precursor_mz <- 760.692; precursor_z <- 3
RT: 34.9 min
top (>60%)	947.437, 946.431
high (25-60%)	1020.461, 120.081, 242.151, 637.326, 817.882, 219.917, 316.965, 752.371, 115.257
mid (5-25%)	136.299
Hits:
#1 AGIFGAEAWSEEMRQDIQNK | 0.60
Precursor neutral mass: 2279.054 Da
Explained peaks: imm. F at 120.081, b3 at 242.151, y13²⁺ at 817.882, b17²⁺ at 946.431

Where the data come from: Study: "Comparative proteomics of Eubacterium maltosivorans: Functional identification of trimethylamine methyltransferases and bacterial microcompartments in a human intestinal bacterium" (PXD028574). Origin (species): Eubacterium maltosivorans. Cell pellets were sonicated, reduced (DTT), denatured (urea), alkylated (acrylamide), cleaned up by PAC on speedbeads, trypsin-digested overnight; peptides analysed by nanoLC-MS/MS on an Orbitrap Exploris 480. Sample details: material: cells; medium: basal medium with 2.5 g/L peptone and 2.5 g/L yeast extract; time: late exponential phase. Protease: trypsin. Fragment spectra were generated by HCD and measured on Orbitrap Exploris 480.